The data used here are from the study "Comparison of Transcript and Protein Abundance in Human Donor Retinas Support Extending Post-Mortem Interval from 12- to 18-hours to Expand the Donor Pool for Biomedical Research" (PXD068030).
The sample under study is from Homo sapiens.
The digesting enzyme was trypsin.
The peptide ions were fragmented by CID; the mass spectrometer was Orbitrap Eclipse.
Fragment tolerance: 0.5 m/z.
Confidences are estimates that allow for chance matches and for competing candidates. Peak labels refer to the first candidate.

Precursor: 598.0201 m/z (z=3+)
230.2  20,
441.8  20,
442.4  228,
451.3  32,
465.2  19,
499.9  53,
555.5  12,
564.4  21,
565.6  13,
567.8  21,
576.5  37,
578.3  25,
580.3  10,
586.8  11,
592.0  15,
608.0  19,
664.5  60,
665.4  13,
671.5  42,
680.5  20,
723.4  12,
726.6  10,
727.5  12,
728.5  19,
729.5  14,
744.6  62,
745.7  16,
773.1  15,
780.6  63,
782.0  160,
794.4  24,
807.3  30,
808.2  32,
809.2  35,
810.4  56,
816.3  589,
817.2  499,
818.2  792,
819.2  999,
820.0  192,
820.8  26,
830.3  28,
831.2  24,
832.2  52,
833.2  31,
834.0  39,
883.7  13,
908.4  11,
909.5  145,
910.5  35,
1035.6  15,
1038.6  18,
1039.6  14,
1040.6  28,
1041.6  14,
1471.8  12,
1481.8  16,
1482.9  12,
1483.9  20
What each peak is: 451.3 is y_1 +K(+304.21); 442.4 is y_2^2 +K(+304.21); 499.9 is y_3^2 +D; 564.4 is y_4^2 +E; 664.5 is y_6^2 +LS; 578.3 is b_2 +(+304.21)-C(+57.02)L; 794.4 is b_4 +SE; 909.5 is b_5 +D; 671.5 is b_6^2 +K(+304.21); 910.5 is b_5 13C
Leading candidate: (+304.21)-C(+57.02)LSEDK(+304.21)K(+304.21) (confidence 0.90)
Molecular formula: C59[13C]21H137N13[15N]6O23S
Theoretical neutral mass: 1791.0382 Da
Matched intensity: 14%
Bond coverage: 6 of 6
Protein match: Cofilin-1 (CFL1, P23528)
Residues: 39-45
Precursor neutral mass: 1791.038 Da
Peptide ends: one end was not made by the enzyme
Residues whose order the peaks leave open: none